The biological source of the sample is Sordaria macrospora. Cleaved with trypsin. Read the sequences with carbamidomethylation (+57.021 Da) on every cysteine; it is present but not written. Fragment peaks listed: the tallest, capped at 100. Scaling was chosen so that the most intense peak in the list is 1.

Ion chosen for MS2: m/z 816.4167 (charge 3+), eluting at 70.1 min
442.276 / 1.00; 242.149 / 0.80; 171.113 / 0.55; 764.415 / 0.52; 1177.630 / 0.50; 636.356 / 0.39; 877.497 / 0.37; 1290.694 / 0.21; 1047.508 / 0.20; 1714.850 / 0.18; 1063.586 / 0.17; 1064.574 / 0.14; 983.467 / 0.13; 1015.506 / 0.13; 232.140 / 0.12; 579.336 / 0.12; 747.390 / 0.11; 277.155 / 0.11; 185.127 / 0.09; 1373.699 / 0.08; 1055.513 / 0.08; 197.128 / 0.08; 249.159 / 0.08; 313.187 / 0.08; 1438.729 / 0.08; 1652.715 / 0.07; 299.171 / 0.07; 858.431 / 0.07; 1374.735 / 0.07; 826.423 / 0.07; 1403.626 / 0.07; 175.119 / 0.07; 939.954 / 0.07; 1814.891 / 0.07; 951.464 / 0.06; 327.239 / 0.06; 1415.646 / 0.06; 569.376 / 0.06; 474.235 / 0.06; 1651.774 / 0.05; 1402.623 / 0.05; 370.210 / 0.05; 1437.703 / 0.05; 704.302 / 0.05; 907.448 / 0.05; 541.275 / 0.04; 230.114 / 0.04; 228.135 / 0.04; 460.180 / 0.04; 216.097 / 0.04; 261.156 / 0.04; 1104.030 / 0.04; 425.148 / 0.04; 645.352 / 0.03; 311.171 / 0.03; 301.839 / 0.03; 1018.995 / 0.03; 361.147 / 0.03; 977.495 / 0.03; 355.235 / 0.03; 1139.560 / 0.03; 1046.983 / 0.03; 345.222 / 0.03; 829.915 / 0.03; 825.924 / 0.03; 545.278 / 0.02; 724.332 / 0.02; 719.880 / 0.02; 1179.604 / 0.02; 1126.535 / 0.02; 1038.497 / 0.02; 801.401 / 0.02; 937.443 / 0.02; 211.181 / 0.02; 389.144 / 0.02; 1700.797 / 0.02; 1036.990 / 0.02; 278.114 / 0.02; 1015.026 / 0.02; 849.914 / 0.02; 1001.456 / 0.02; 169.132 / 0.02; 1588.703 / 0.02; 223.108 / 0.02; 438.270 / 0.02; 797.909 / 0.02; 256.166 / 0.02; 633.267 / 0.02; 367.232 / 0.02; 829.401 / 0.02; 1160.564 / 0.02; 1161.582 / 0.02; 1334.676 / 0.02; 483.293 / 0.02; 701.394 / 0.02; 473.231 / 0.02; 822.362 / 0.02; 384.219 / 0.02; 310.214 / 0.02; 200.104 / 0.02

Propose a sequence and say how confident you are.
- AVALGASYGGYM(ox)INWIQGHPLGR: almost certain

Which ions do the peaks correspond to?
171.11 [b2+], 175.12 [y1+], 185.13 [int AL], 216.10 [int GAS], 228.14 [int IN], 232.14 [y2+], 242.15 [b3+], 278.11 [int YGG], 299.17 [int IQG], 313.19 [int ALGA], 327.24 [a4+], 345.22 [y3+], 355.24 [b4+], 425.15 [int GGYM(ox)], 442.28 [y4+], 483.29 [b6+], 579.34 [y5+], 636.36 [y6+], 747.39 [y7-NH3+], 764.42 [y7+], 877.50 [y8+], 1038.50 [y19-NH3++], 1063.59 [y9+], 1177.63 [y10+], 1179.60 [y22-H2O++], 1290.69 [y11+], 1714.85 [y15+]

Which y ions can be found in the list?
y1, y2, y3, y4, y5, y6, y7, y8, y9, y10, y11 and y15.

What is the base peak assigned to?
m/z 442.276 represents y4+, namely the last 4 residues (PLGR), charge 1+.

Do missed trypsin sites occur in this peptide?
There are none.

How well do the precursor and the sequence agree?
Referenced to the computed m/z of 816.4145, the error is +2.7 ppm.